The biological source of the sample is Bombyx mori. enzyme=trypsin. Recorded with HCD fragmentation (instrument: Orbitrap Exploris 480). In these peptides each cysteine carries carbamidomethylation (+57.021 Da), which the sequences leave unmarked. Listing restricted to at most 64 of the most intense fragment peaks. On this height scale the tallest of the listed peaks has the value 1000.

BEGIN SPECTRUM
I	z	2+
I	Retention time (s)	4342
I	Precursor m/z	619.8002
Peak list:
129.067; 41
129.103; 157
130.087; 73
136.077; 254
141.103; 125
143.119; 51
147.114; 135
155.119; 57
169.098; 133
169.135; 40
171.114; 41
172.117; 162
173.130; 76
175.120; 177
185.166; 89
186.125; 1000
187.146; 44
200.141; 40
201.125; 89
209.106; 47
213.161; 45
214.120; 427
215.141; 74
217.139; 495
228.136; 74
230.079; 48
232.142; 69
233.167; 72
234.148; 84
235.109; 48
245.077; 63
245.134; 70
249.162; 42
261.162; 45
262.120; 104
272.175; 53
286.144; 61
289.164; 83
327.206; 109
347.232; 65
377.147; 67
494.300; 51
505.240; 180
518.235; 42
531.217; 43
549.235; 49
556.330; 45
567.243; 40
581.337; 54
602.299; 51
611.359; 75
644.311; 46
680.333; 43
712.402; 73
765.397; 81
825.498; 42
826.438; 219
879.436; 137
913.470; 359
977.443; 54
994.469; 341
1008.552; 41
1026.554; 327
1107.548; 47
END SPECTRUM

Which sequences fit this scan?
MIDNFISENR
Probability: 99%

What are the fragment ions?
175.120 y1+, 217.139 a2+, 245.134 b2+, 289.164 y2+, 377.147 internal DNF, 505.240 y4+, 765.397 y6+, 879.436 y7+, 977.443 y8-NH3+, 994.469 y8+, 1107.548 y9+
Apparently also in the isolation window: NVLSGSTSFISK [z=2] - 147.114 y1+, 214.120 b2+, 234.148 y2+, 327.206 b3+, 347.232 y3+, 494.300 y4+, 581.337 y5+, 826.438 y8+, 913.470 y9+, 1026.554 y10+